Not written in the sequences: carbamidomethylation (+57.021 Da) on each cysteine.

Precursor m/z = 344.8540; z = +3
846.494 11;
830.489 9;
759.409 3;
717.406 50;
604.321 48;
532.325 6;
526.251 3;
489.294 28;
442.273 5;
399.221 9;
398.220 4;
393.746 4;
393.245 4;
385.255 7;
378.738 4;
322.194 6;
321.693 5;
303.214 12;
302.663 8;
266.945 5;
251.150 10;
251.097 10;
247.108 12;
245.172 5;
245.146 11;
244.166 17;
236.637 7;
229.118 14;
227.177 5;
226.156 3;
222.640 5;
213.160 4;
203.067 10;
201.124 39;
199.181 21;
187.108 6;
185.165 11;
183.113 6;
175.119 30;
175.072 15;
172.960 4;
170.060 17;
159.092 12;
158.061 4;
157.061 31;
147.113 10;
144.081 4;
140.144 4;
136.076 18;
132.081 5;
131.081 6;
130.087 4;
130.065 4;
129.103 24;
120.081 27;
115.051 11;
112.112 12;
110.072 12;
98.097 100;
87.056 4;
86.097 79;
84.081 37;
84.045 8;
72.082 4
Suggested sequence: SDLLDWKR
Probability: 0.99
Molecular formula: C46H73N13O14
Theoretical neutral mass: 1031.5400 Da
Explained intensity: 38%
Cleavages seen: 6 of 7
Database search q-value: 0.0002
Precursor neutral mass: 1031.540 Da
Peak identities: 175.119 = y1 | 303.214 = y2 | 489.294 = y3 | 604.321 = y4 | 302.663 = y4++ | 717.406 = y5 | 830.489 = y6 | 203.067 = b2 | 236.637 = y3-NH3++ | 526.251 = b5-H2O | 175.072 = a2 | 84.081 = K-NH3 immonium | 86.097 = L/I immonium | 159.092 = W immonium

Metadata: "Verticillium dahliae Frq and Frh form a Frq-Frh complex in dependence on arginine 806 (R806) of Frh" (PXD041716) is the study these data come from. The sample was obtained from Verticillium dahliae JR2. Sample conditions: strain: JR2; material: mycelium; medium: simulated xylem medium; time: 2 days; extract: GFP pull-down eluate. The digestion used trypsin. Instrument of acquisition: Q Exactive HF. The peak lists were processed by MaxQuant, which moves fragments of known charge to their 1+ m/z.